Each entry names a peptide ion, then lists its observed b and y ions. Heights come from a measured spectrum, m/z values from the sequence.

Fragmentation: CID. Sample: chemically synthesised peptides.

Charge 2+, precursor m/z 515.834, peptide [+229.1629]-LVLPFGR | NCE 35
  175.119 18 "y1"
  232.140 7 "y2"
  238.634 1 "y4^2+"
  295.176 1 "y5^2+"
  343.254 51 "b1"
  379.209 3 "y3"
  442.323 54 "b2"
  476.262 37 "y4"
  555.407 100 "b3"
  589.346 39 "y5"
  652.460 4 "b4"
  688.414 77 "y6"
  799.528 29 "b5"
  856.549 28 "b6"

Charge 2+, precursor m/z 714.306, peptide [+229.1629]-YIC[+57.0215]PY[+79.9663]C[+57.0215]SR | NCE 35
  262.151 1 "y2"
  393.234 35 "b1"
  422.182 1 "y3"
  506.318 46 "b2"
  665.211 100 "y4"
  666.348 58 "b3"
  762.264 42 "y5"
  763.401 12 "b4"
  922.295 37 "y6"
  1006.431 7 "b5"
  1035.379 28 "y7"
  1166.461 4 "b6"
  1253.493 4 "b7"

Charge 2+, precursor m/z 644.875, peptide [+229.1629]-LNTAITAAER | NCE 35
  304.162 7 "y2"
  330.687 4 "y6^2+"
  343.254 42 "b1"
  375.199 6 "y3"
  416.730 1 "y8^2+"
  446.236 13 "y4"
  457.297 34 "b2"
  547.283 26 "y5"
  558.345 30 "b3"
  629.382 77 "b4"
  660.367 16 "y6"
  731.405 21 "y7"
  742.466 58 "b5"
  832.452 45 "y8"
  843.514 36 "b6"
  914.551 38 "b7"
  946.495 100 "y9"
  985.588 48 "b8"
  1114.631 73 "b9"

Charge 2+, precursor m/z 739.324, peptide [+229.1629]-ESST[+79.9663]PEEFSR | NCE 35
  262.151 1 "y2"
  359.213 4 "b1"
  409.219 7 "y3"
  446.245 2 "b2"
  473.189 1 "y7^2+"
  533.277 2 "b3"
  538.262 12 "y4"
  560.221 1 "y9^2+"
  667.305 2 "y5"
  714.291 7 "b4"
  764.357 100 "y6"
  940.386 4 "b6"
  1069.429 5 "b7"
  1119.435 3 "y9"
  1216.497 1 "b8"
  1303.529 2 "b9"

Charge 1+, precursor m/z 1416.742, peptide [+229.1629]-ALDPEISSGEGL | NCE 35
  414.291 3 "b2"
  529.318 100 "b3"
  549.251 1 "y6"
  626.371 1 "b4"
  755.414 23 "b5"
  868.498 25 "b6"
  888.431 21 "y9"
  955.530 12 "b7"
  1003.458 1 "y10"
  1042.562 7 "b8"
  1099.583 7 "b9"
  1116.542 2 "y11"
  1228.626 39 "b10"
  1285.647 13 "b11"

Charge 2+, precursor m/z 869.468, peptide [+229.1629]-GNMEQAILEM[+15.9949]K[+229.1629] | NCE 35
  287.192 4 "b1"
  376.276 31 "y1"
  401.235 18 "b2"
  475.283 2 "y6^2+"
  523.311 24 "y2"
  532.275 21 "b3"
  652.354 32 "y3"
  661.318 69 "b4"
  765.438 46 "y4"
  789.376 55 "b5"
  860.413 51 "b6"
  878.522 11 "y5"
  949.559 22 "y6"
  973.497 100 "b7"
  1077.618 26 "y7"
  1086.582 71 "b8"
  1206.660 13 "y8"
  1215.624 99 "b9"
  1337.701 6 "y9"
  1362.660 9 "b10"
  1451.744 3 "y10"

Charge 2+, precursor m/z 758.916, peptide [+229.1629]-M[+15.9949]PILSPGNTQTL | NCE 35
  233.150 1 "y2"
  361.208 2 "y3"
  377.206 11 "b1"
  462.256 2 "y4"
  576.299 1 "y5"
  587.342 21 "b3"
  700.427 92 "b4"
  730.373 91 "y7"
  787.459 100 "b5"
  817.405 79 "y8"
  930.489 16 "y9"
  941.533 2 "b7"
  1055.576 8 "b8"
  1140.626 12 "y11"
  1156.623 9 "b9"
  1284.682 5 "b10"

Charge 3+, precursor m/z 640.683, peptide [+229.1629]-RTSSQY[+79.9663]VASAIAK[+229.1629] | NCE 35
  280.702 1 "y3^2+"
  287.679 2 "b3^2+"
  316.221 1 "y4^2+"
  331.195 2 "b4^2+"
  376.276 40 "y1"
  386.271 5 "b1"
  395.224 11 "b5^2+"
  447.313 100 "y2"
  487.319 2 "b2"
  516.739 56 "b6^2+"
  560.397 61 "y3"
  566.273 79 "b7^2+"
  574.351 3 "b3"
  601.792 64 "b8^2+"
  630.334 2 "y9^2+"
  631.434 21 "y4"
  645.308 8 "b9^2+"
  661.383 2 "b4"
  673.850 2 "y10^2+"
  680.827 56 "b10^2+"
  717.366 3 "y11^2+"
  718.466 39 "y5"
  737.369 87 "b11^2+"
  772.887 55 "b12^2+"
  789.442 25 "b5"
  888.572 5 "y7"
  1032.471 1 "b6"
  1131.540 4 "b7"
  1202.577 2 "b8"
  1360.646 2 "b10"

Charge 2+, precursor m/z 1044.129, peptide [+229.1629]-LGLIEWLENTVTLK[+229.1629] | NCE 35
  343.254 12 "b1"
  376.276 31 "y1"
  400.276 29 "b2"
  489.360 22 "y2"
  513.360 61 "b3"
  590.407 51 "y3"
  626.444 49 "b4"
  689.476 20 "y4"
  755.486 100 "b5"
  790.524 20 "y5"
  904.567 45 "y6"
  941.566 60 "b6"
  1033.609 10 "y7"
  1054.650 42 "b7"
  1146.693 52 "y8"
  1183.692 45 "b8"
  1297.735 21 "b9"
  1332.772 64 "y9"
  1398.783 16 "b10"
  1461.815 51 "y10"
  1497.851 16 "b11"
  1574.899 23 "y11"
  1598.899 12 "b12"
  1687.983 4 "y12"
  1711.983 5 "b13"
  1745.005 18 "y13"

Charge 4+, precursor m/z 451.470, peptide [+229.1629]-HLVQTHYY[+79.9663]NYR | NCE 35
  175.119 8 "y1"
  184.118 8 "b1^2+"
  226.616 3 "y3^2+"
  240.660 12 "b2^2+"
  290.194 15 "b3^2+"
  315.854 5 "b6^3+"
  338.182 6 "y2"
  354.224 8 "b4^2+"
  366.146 7 "y7^3+"
  367.229 100 "b1"
  370.208 4 "b7^3+"
  404.748 9 "b5^2+"
  408.833 5 "y8^3+"
  429.663 71 "y5^2+"
  473.277 23 "b6^2+"
  479.550 10 "y10^3+"
  480.313 75 "b2"
  489.232 7 "b9^3+"
  498.192 22 "y6^2+"
  543.587 3 "b10^3+"
  548.716 34 "y7^2+"
  554.809 7 "b7^2+"
  579.382 13 "b3"
  612.745 15 "y8^2+"
  662.280 82 "y9^2+"
  676.323 1 "b8^2+"
  695.255 21 "y4"
  707.440 5 "b4"
  718.822 12 "y10^2+"
  733.345 6 "b9^2+"
  808.488 7 "b5"
  858.318 17 "y5"
  995.377 3 "y6"
  1096.425 1 "y7"

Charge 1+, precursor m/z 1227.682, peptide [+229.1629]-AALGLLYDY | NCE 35
  372.244 5 "b2"
  485.328 13 "b3"
  542.350 26 "b4"
  655.434 44 "b5"
  768.518 57 "b6"
  927.482 1 "y8"
  931.581 33 "b7"
  1046.608 100 "b8"

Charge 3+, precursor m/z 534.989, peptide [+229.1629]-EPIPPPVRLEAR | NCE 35
  175.119 5 "y1"
  246.156 50 "y2"
  359.213 28 "b1"
  420.756 2 "y7^2+"
  456.266 7 "b2"
  469.283 2 "y8^2+"
  488.283 7 "y4"
  517.809 23 "y9^2+"
  558.342 7 "b8^2+"
  569.350 38 "b3"
  614.884 11 "b9^2+"
  622.877 38 "y11^2+"
  644.384 3 "y5"
  666.402 2 "b4"
  679.406 100 "b10^2+"
  714.924 7 "b11^2+"
  840.505 1 "y7"
  937.558 1 "y8"
  1034.611 2 "y9"

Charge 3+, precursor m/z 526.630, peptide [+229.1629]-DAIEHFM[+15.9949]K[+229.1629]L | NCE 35
  392.235 14 "y4^2+"
  416.234 14 "b2"
  460.765 20 "y5^2+"
  471.748 26 "b6^2+"
  489.360 74 "y2"
  529.318 17 "b3"
  545.265 37 "b7^2+"
  617.347 9 "y8^2+"
  636.395 37 "y3"
  658.361 100 "b4"
  783.464 29 "y4"
  795.420 31 "b5"

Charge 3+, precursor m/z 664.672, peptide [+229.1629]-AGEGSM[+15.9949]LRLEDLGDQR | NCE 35
  303.178 38 "y2"
  487.271 3 "b3"
  588.310 20 "y5"
  631.325 1 "b5"
  645.340 5 "b10^2+"
  702.853 22 "b11^2+"
  703.337 25 "y6"
  753.372 3 "y13^2+"
  759.395 3 "b12^2+"
  778.360 1 "b6"
  787.906 3 "b13^2+"
  845.419 100 "b14^2+"
  846.404 28 "y15^2+"
  909.449 4 "b15^2+"